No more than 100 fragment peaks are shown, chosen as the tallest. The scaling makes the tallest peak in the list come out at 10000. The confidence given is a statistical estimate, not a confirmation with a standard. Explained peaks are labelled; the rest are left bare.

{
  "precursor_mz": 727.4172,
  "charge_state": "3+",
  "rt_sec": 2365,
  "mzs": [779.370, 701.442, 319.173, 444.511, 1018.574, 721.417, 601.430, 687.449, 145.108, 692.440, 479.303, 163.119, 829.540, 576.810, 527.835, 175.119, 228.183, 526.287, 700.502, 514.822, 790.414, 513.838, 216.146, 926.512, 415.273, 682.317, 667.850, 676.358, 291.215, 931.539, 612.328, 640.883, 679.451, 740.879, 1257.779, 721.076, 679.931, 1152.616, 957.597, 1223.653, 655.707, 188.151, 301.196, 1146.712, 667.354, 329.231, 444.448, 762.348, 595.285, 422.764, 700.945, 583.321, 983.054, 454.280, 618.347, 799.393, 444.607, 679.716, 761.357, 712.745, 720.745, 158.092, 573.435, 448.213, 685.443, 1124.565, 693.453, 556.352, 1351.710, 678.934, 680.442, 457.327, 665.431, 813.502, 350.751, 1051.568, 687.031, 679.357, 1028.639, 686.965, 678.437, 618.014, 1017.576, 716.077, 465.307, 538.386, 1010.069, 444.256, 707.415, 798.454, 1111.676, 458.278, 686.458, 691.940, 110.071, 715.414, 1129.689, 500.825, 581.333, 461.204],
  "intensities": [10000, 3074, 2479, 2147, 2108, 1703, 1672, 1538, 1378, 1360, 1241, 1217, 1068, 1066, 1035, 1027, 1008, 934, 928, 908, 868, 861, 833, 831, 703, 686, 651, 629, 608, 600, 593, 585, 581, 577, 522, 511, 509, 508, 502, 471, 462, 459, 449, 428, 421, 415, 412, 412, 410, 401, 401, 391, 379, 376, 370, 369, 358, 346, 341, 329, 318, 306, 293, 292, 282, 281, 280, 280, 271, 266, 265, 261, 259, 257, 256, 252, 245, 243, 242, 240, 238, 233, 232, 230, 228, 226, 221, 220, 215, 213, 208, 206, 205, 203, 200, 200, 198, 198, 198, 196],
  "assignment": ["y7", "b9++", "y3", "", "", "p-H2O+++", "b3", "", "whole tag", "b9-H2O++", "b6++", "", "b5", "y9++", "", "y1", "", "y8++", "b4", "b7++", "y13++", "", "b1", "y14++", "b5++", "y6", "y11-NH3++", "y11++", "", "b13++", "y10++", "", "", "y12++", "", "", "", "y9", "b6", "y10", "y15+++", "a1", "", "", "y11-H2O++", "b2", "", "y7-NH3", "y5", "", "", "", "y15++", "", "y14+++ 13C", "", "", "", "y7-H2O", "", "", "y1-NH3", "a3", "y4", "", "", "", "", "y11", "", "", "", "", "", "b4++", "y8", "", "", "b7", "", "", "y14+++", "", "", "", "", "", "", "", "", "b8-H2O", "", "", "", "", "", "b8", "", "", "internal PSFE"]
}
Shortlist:
  [+144.1021]-AIK[+144.1021]VEQATK[+144.1021]PSFESGR: high, 99%
Chemical formula: C88[13C]9H162N25[15N]3O28; Theoretical neutral mass: 2179.2326 Da; Cleavages seen: 14 of 15; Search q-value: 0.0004; Source protein: RNA-binding motif protein, X chromosome (RBMX, P38159); Location: 78-93; Taxon: Homo sapiens; Measured neutral mass: 2179.230 Da; Order not fixed by the main ion series: S14-G15

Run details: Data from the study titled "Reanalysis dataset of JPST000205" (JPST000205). Source species: Homo sapiens. Quantitative proteomics comparing a metastatic clone of the colorectal cancer cell line HCT116 with its non-metastatic parent clone. Samples were iTRAQ 4-plex labelled (metastatic: 116/117. Sample conditions: strain: HCT116; material: cells; health: colorectal cancer; itraq mix: metastatic clone (116, 117) vs non-metastatic parent clone (114, 115). Cleaved with trypsin. Instrument | LTQ Orbitrap Velos.